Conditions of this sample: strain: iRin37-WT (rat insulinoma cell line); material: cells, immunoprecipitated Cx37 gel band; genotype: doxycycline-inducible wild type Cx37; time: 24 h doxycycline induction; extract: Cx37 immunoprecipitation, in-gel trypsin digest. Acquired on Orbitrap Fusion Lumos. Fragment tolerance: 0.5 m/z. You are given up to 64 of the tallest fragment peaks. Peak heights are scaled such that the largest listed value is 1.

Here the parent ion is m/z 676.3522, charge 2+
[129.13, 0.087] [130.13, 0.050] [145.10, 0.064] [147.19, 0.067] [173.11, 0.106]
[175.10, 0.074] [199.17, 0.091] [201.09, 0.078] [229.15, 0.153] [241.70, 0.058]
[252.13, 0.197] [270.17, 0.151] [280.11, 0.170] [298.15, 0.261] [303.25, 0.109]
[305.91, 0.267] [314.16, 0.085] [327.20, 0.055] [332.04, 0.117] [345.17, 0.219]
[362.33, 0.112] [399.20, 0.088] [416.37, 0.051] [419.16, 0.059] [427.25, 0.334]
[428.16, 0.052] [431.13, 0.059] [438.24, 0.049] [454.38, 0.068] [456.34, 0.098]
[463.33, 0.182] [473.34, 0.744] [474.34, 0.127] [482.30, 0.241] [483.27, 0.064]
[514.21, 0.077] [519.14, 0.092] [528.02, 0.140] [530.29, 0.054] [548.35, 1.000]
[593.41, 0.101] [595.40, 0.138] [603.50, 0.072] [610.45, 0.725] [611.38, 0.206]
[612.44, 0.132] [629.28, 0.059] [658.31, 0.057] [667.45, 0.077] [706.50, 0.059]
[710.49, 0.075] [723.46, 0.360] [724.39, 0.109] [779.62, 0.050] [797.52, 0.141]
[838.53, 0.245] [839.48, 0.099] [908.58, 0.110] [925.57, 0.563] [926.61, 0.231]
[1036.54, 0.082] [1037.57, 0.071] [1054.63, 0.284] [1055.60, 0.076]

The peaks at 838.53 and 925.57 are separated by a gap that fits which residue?
Difference 87.04, in line with serine (S) (residue mass 87.03).

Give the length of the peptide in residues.
It contains 12 residues.

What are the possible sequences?
[Ammonia-loss]-QSVESDIHGLRK [firm]

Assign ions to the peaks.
[(473.34, "y4"), (610.45, "y5"), (925.57, "y8"), (723.46, "y6"), (427.25, "b4"), (1054.63, "y9"), (298.15, "b3"), (838.53, "y7"), (926.61, "y8 M+1"), (611.38, "y5 M+1"), (463.33, "y8²⁺"), (280.11, "b3-H2O"), (270.17, "a3"), (528.02, "y9²⁺"), (474.34, "y4 M+1"), (362.33, "y6²⁺"), (908.58, "y8-NH3"), (303.25, "y2"), (593.41, "y5-NH3"), (839.48, "y7 M+1"), (456.34, "y4-NH3"), (199.17, "b2"), (399.20, "a4"), (129.13, "y1-H2O"), (514.21, "b5"), (667.45, "precursor-H2O²⁺"), (1055.60, "y9 M+1"), (454.38, "y8-H2O²⁺"), (147.19, "y1"), (706.50, "y6-NH3"), (629.28, "b6"), (428.16, "b4 M+1"), (416.37, "y3")]

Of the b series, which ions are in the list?
b2, b3, b4, b5 and b6.

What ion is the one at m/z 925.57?
m/z: 925.57 | Ion: y8 | Description: the last 8 residues (SDIHGLRK), charge 1+